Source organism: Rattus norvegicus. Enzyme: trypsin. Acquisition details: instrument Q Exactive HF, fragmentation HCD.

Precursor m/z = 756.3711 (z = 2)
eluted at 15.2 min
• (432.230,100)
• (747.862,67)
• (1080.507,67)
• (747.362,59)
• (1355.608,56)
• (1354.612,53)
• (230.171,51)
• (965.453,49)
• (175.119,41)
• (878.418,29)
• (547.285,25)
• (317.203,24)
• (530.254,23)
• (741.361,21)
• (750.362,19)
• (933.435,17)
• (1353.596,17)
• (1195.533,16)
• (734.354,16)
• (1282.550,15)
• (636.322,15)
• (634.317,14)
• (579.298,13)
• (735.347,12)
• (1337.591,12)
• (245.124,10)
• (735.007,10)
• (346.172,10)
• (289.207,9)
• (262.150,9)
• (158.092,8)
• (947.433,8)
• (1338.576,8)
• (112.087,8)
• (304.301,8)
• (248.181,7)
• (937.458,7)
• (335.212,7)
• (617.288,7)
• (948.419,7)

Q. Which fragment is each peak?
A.
| m/z | ion |
|---|---|
| 175.119 | y1 |
| 262.150 | y2 |
| 547.285 | y5 |
| 634.317 | y6 |
| 933.435 | y9 |
| 1080.507 | y10 |
| 1195.533 | y11 |
| 317.203 | b1 |
| 432.230 | b2 |
| 579.298 | b3 |
| 636.322 | b4 |
| 750.362 | b5 |
| 878.418 | b6 |
| 965.453 | b7 |
| 158.092 | y1-NH3 |
| 245.124 | y2-NH3 |
| 346.172 | y3-NH3 |
| 530.254 | y5-NH3 |
| 617.288 | y6-NH3 |
| 947.433 | b7-H2O |
| 948.419 | b7-NH3 |
| 289.207 | a1 |
| 937.458 | a7 |
| 747.362 | precursor-H2O²⁺ |
| 747.862 | precursor-NH3²⁺ |
| 112.087 | R-NH3 immonium |
| 230.171 | whole tag |

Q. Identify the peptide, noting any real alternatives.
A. [+229.1629]-SDFGNQSPSTSR - 99%